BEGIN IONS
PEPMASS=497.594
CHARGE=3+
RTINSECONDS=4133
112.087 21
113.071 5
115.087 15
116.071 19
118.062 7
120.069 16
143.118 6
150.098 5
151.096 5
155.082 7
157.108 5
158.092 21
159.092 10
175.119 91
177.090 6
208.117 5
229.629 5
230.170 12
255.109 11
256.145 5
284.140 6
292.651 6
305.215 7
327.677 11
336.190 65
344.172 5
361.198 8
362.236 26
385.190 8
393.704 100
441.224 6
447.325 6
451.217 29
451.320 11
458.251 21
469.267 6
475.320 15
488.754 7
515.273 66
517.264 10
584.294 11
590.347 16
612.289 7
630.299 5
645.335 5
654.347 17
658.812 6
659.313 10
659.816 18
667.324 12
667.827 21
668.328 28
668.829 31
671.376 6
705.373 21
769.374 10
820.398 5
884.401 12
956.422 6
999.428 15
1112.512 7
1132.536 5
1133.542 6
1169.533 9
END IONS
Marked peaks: 175.119: y1 +R; 361.198: y2 +W; 458.251: y3 +P; 229.629: y3²⁺; 515.273: y4 +G; 671.376: y5 +R; 336.190: y5²⁺; 393.704: y6²⁺ +D; 451.217: y7²⁺ +D; 362.236: b1 +[TMTpro]-G; 475.320: b2 +L; 590.347: b3 +D; 705.373: b4 +D; 820.398: b5 +D; 488.754: b6²⁺ +R; 517.264: b7²⁺ +G; 157.108: y1-H2O; 158.092: y1-NH3; 344.172: y2-NH3; 441.224: y3-NH3; 654.347: y5-NH3; 327.677: y5-NH3²⁺; 769.374: y6-NH3; 385.190: y6-NH3²⁺; 884.401: y7-NH3; 999.428: y8-NH3; 1112.512: y9-NH3; 447.325: a2; 155.082: int GP; 256.145: int PW-CO; 284.140: int PW; 112.087: Imm-R-NH3; 159.092: Imm-W; 305.215: whole tag
Top candidate: [TMTpro]-GLDDDRGPWR
Match probability: 99%
Lower-ranked matches: none close
PTMs: a TMTpro tag on the N-terminus
Molecular formula: C58[13C]7H100N18[15N]2O20
Calculated monoisotopic mass: 1489.7598 Da
Bond coverage: 9 of 9
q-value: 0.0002
Protein: Eukaryotic translation initiation factor 3 subunit A (EIF3A, Q14152)
Taxon: Homo sapiens
Observed mass: 1489.760 Da

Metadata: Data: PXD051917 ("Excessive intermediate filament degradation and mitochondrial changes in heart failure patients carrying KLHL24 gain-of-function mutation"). The sample derives from Homo sapiens. Protease used: trypsin. Spectra from Orbitrap Exploris 480, fragmentation method HCD.